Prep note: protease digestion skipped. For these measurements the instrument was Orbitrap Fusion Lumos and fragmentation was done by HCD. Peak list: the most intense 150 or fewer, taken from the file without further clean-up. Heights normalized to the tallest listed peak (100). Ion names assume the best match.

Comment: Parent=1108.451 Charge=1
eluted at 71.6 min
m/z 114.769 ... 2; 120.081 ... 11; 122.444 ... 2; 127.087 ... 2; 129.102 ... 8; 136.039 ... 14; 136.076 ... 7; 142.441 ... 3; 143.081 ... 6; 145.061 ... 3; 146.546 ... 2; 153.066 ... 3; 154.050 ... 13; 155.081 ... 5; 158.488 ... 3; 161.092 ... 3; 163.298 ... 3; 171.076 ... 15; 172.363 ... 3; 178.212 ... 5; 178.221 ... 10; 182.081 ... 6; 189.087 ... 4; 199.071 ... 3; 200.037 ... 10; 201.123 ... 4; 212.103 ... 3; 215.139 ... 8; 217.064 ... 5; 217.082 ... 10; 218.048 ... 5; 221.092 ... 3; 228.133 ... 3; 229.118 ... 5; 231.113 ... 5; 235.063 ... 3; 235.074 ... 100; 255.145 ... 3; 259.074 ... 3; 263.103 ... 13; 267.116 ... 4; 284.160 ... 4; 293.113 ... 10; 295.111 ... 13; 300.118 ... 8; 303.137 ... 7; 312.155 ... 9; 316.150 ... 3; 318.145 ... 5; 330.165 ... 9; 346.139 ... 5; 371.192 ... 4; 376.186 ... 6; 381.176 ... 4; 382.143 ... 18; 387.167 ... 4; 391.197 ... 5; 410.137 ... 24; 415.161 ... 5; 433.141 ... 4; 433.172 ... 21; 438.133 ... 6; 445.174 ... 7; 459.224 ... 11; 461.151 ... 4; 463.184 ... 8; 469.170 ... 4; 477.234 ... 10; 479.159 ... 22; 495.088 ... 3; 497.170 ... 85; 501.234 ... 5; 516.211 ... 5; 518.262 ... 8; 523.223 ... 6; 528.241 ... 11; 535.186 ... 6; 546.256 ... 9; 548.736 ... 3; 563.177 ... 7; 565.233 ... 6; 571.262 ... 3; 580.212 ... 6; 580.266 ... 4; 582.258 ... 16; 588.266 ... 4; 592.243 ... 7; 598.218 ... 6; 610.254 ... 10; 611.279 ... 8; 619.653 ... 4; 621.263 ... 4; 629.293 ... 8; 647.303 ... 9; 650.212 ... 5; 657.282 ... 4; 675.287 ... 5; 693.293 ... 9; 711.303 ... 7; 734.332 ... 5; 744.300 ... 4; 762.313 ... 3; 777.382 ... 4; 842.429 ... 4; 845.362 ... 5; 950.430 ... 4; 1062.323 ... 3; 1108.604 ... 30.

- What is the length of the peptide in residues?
  Length: 9 residues.

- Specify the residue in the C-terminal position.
  The residue is tyrosine (Y).

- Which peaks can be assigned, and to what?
  120.08 imm F | 136.08 imm Y | 171.08 b2-CH4SO | 182.08 y1 | 235.07 b2 | 293.11 y2-H2O | 312.16 internal DLT-H2O | 318.15 b3-CH4SO | 330.17 internal DLT | 376.19 internal FDL | 382.14 b3 | 410.14 internal M[Oxidation]FD | 433.17 b4-CH4SO | 477.23 internal FDLT | 479.16 b4-H2O | 497.17 b4 | 523.22 internal M[Oxidation]FDL | 546.26 b5-CH4SO | 582.26 a5 | 592.24 b5-H2O | 610.25 b5 | 647.30 b6-CH4SO | 693.29 b6-H2O | 711.30 b6 | 734.33 b7-CH4SO

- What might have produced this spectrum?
  SM[Oxidation]FDLTSEY (confidence 99%)

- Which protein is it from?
  Dedicator of cytokinesis protein 8 (DOCK8, Q8NF50), residues 1145 to 1153.

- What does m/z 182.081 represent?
  It is y1 at m/z 182.081: the last residue (Y), charge 1+.